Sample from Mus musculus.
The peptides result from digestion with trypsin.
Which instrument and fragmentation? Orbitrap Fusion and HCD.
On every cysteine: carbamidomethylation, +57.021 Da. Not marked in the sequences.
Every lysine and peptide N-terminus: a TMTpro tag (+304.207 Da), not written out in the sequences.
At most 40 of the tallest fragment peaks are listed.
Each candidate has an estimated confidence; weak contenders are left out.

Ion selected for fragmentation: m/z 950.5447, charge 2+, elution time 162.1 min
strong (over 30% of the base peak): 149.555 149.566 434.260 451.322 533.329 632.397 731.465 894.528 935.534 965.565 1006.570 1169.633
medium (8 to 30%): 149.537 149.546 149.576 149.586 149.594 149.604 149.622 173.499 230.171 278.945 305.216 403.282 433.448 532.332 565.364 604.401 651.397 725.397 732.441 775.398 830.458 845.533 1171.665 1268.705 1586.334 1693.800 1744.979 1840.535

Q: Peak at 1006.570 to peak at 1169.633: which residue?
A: The distance between the peaks is 163.063, which fits the residue mass of tyrosine (Y), 163.063.

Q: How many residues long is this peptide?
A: It contains 11 residues.

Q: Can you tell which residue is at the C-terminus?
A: Lysine, symbol K.

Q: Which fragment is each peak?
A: 451.32 y1 +K | 565.36 y2 +N | 725.40 y3 +C | 935.53 y5 +PL | 1006.57 y6 +A | 1169.63 y7 +Y | 1268.71 y8 +V | 434.26 b1 +E | 533.33 b2 +V | 632.40 b3 +V | 731.47 b4 +V | 894.53 b5 +Y | 965.57 b6 +A | 604.40 a3 | 305.22 cleaved tag

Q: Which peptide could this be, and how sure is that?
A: EVVVYAPLCNK [99%]

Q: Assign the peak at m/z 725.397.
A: m/z 725.397, ion y3, the last 3 residues (CNK), charge 1+.

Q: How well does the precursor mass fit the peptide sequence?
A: The expected m/z is 950.5465, making the error -1.9 ppm.

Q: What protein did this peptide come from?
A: Lymphocyte-specific helicase (Hells, Q60848), residues 448 to 458.